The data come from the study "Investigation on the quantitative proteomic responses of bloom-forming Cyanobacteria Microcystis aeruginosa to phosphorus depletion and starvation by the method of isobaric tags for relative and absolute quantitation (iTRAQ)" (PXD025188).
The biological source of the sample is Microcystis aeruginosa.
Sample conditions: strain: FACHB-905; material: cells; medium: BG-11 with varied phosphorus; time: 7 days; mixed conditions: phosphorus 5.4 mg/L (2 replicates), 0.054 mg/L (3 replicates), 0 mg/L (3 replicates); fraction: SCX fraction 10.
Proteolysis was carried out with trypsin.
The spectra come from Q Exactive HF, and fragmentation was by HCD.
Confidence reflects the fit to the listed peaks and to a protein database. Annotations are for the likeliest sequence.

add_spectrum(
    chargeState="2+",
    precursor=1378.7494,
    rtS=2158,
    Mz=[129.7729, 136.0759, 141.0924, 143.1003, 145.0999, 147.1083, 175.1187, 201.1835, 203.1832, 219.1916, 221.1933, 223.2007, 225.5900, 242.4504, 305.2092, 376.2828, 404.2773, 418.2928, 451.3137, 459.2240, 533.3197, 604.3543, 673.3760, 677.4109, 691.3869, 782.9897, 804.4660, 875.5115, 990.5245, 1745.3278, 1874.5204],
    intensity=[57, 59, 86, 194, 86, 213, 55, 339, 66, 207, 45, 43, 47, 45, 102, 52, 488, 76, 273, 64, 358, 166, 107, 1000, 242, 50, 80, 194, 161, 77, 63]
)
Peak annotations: 136.0759 (imm Y); 305.2092 (whole tag); 376.2828 (a(1)); 404.2773 (b(1)); 451.3137 (y(1)); 533.3197 (b(2)); 604.3543 (b(3)); 673.3760 (b(4)-18); 677.4109 (y(3)); 691.3869 (b(4)); 804.4660 (b(5)); 875.5115 (b(6)); 990.5245 (b(7))
Suggested sequence: (+304.21)-VEASIAN(+0.98)GATIAEAYQAIPEK(+304.21) selected as M+1, probability 85%; else something unlisted, probability 15%
PTMs: an iTRAQ 8-plex tag on the N-terminus, deamidation on N7 and an iTRAQ 8-plex tag on K21
Precursor neutral mass: 2755.484 Da (M+1 peak)
Residues the ladder does not order: G8-I18, P19-E20